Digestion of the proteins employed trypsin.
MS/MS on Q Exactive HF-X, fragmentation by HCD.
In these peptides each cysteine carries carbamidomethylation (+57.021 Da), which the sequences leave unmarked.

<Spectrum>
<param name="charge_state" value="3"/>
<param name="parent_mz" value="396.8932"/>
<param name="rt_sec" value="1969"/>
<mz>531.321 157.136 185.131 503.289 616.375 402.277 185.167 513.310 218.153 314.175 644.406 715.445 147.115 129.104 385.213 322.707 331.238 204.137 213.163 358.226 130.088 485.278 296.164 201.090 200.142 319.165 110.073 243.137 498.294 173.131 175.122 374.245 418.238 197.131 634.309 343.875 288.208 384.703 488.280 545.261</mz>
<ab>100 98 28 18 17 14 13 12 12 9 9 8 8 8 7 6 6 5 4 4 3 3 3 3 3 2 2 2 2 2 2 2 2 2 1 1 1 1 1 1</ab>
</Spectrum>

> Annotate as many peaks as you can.
y1 +K = 147.115, y2 +G = 204.137, y3 +D = 319.165, y4 +V = 418.238, y5 +L = 531.321, y6 +I = 644.406, y6 2+ = 322.707, y9 2+ +HGH = 488.280, b5 = 545.261, y1-H2O = 129.104, y1-NH3 = 130.088, y5-H2O = 513.310, int. LVDG = 385.213, imm H = 110.073

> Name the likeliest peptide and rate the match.
VNHGHILVDGK
Certainty: 99%

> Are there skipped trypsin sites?
No missed cleavages.

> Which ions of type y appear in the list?
y1, y2, y3, y4, y5, y6 and y9.

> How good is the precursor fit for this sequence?
The expected m/z is 396.8876, making the error +14.0 ppm.